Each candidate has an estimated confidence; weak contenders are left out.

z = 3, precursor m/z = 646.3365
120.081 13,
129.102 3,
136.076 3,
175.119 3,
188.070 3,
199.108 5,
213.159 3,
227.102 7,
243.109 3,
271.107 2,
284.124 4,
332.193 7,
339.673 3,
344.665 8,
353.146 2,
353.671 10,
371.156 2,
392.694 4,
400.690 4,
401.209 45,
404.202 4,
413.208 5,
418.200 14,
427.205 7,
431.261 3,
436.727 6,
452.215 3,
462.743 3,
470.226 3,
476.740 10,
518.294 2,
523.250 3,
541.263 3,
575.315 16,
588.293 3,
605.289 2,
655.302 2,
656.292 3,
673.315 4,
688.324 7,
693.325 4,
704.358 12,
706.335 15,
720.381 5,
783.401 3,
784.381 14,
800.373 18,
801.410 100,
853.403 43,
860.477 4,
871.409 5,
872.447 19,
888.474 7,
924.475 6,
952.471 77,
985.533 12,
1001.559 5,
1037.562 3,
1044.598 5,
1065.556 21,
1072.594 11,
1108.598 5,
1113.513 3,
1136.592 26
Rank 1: [+42.0106]-RFMQTFVLAPEGSVANK
Confidence in the match: more likely than not
Precursor neutral mass: 1935.988 Da
Fragment assignments: 801.410: y8; 952.471: b7; 401.209: y8++; 853.403: b6; 1136.592: b9; 1065.556: b8; 872.447: y9; 575.315: y6; 706.335: b5; 418.200: b6-H2O++; 784.381: y8-NH3; 120.081: imm. F; 985.533: y10; 704.358: y7; 476.740: b7++; 353.671: b5++; 344.665: b5-H2O++; 427.205: b6++; 332.193: y3; 227.102: internal PE; 688.324: b5-H2O; 436.727: y9++; 924.475: a7; 1108.598: a9; 199.108: internal PE-CO; 284.124: internal PEG; 392.694: y8-NH3++; 129.102: y1-H2O; 541.263: internal PEGSVA; 783.401: y8-H2O; 1037.562: a8; 470.226: internal PEGSV; 213.159: internal VL; 431.261: y4; 371.156: internal PEGS; 518.294: y5; 605.289: b4

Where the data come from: The study covers Homo sapiens and Rattus norvegicus. Recorded for this sample: strain: H9c2; material: cardiomyoblast cells, GFP-Trap eluate gel band; genotype: overexpression of human EGFP-G3BP1 (adenovirus); dose: MOI 50; time: 24 h after transduction; medium: DMEM with 10% fetal bovine serum; extract: GFP-Trap pull-down, in-gel trypsin digest; fraction: gel bands a-b (~79 kDa doublet). The proteins underwent trypsin digestion. Run on Orbitrap Fusion Lumos, fragmented with HCD.